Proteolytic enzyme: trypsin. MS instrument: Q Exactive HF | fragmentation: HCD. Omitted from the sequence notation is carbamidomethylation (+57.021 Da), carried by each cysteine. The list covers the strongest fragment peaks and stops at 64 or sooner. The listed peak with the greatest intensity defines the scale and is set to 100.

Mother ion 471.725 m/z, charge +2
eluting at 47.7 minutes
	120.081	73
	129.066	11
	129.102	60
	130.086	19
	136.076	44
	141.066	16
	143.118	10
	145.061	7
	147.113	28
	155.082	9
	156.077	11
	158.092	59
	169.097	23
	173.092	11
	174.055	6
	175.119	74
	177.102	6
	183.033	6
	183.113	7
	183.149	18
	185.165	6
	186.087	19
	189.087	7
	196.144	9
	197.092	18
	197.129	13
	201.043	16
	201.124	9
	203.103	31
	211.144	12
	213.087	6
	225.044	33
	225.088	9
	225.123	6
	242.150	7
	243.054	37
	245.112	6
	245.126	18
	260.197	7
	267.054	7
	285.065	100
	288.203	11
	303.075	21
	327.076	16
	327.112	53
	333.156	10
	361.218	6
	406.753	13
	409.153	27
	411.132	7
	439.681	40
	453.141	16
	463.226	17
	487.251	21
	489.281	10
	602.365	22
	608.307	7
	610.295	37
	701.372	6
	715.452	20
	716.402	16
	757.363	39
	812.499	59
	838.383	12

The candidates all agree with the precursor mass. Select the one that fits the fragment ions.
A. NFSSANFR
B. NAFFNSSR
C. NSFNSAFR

Choose B, NAFFNSSR. Number of matched b and y ions: 1 for A, 6 for B and 1 for C.

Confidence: fairly confident
Matched peaks:
ion	m/z
imm. F	120.081
a2	158.092
y1	175.119
b2	186.087
y2-NH3	245.126
b3	333.156
y4	463.226
y5	610.295
y6	757.363